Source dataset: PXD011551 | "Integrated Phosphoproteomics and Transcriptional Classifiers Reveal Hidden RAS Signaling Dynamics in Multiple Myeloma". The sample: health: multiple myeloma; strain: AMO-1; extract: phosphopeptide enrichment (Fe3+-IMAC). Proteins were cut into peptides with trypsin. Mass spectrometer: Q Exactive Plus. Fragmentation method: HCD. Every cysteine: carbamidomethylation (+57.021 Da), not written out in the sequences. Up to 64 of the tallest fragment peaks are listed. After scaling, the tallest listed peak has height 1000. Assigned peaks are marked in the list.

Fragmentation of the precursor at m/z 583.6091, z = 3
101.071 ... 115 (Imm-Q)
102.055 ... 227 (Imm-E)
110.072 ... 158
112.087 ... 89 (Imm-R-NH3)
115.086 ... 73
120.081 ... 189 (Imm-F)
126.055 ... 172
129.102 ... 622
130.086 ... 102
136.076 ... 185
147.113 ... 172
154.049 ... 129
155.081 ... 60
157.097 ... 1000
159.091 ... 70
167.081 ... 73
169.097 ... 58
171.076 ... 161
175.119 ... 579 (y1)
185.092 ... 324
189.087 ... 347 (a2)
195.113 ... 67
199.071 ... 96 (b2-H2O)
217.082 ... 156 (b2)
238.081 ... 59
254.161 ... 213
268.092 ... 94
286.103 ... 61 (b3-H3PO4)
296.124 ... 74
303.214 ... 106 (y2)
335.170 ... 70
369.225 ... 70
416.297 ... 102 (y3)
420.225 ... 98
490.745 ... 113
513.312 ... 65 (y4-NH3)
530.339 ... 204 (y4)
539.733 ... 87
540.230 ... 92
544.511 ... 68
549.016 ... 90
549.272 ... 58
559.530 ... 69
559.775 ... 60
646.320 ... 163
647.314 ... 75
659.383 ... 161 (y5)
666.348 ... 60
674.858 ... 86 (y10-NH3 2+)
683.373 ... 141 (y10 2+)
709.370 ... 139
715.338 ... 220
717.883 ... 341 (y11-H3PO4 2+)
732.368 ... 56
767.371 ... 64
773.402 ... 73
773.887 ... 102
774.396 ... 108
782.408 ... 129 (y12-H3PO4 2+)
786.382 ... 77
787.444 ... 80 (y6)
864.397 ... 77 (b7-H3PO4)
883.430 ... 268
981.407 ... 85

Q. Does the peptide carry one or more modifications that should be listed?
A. Yes. Modification(s): phosphorylation on S3.

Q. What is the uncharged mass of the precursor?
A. 1747.805 Da, where the mass equals 3 times (m/z − 1.00728).

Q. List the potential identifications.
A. {"SES(ph)FRFQQENLKR": "very high"}

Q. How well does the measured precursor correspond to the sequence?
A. By calculation the m/z is 583.6087, which means an error of +0.7 ppm.

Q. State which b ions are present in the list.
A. b2.

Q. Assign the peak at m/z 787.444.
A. Peak m/z 787.444 -> y6: the last 6 residues (QENLKR), charge 1+.

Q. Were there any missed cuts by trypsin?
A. 2, located after R5 and K12.